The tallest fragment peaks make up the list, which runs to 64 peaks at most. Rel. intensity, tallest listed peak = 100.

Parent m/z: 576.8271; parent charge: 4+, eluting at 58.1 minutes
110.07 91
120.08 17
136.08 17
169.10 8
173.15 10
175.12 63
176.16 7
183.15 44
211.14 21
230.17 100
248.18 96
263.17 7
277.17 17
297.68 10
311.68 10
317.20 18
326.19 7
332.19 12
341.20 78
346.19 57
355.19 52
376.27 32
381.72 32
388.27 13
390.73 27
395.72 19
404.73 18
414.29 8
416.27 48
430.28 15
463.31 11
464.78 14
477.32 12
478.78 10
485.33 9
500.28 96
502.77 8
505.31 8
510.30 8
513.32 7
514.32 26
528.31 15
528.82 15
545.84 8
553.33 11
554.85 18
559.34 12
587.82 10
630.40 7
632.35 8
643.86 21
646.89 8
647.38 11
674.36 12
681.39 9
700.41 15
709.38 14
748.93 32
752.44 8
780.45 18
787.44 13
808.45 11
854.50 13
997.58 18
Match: [+229.1629]-SVHS[-18.0106]SVPLLNSK[+229.1629]DPIDR (75%) / [+229.1629]-SVHSS[-18.0106]VPLLNSK[+229.1629]DPIDR (10%)
These differ only in where the modification sits.
Neutral mass: 2303.279 Da
Explained peaks (top candidate):
ion	m/z
imm H	110.07
y1	175.12
int PL-CO	183.15
int PL	211.14
tag ion	230.17
b3^2+	277.17
b4^2+	311.68
b1	317.20
b5-H2O^2+	346.19
b5^2+	355.19
a2	388.27
b6-H2O^2+	395.72
b6^2+	404.73
b2	416.27
y4	500.28
b3	553.33
int NSK[+229.1629]	559.34
y9^2+	643.86
int NSK[+229.1629]D	674.36
a5	681.39
y10^2+	700.41
b5	709.38
y11^2+	748.93
a6	780.45
b6	808.45

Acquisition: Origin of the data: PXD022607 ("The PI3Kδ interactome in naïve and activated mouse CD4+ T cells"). The origin of the sample is Mus musculus. Recorded for this sample: material: CD4+ T cell blasts; extract: streptavidin affinity purification; mixed: p110δ-AviTag vs control pull-down, unstimulated vs TCR-stimulated. Proteins were proteolysed with trypsin. Acquisition details: instrument Q Exactive Plus, fragmentation HCD.